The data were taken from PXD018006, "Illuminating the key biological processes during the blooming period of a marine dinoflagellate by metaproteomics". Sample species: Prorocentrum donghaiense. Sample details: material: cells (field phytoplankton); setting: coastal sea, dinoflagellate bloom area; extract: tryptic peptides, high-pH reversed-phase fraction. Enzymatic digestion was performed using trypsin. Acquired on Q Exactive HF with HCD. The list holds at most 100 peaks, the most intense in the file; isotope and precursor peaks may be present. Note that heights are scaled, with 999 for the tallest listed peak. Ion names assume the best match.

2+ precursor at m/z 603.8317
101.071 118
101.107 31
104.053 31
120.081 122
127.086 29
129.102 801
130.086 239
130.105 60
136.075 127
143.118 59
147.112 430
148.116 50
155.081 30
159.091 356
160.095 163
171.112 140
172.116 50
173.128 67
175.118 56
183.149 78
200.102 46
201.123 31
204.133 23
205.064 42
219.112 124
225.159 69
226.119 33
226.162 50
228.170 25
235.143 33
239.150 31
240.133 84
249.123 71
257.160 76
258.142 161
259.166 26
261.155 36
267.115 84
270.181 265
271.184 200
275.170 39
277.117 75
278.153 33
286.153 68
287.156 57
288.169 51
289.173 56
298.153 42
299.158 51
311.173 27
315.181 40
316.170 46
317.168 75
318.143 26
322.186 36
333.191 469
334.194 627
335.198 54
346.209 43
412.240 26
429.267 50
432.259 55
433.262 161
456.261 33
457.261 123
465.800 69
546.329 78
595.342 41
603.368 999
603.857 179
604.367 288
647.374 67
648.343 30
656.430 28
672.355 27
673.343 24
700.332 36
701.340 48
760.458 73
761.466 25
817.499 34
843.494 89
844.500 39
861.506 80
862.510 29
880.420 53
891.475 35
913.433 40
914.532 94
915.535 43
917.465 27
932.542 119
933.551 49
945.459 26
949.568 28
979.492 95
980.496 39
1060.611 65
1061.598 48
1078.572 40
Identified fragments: no assignments
Best candidate: unidentified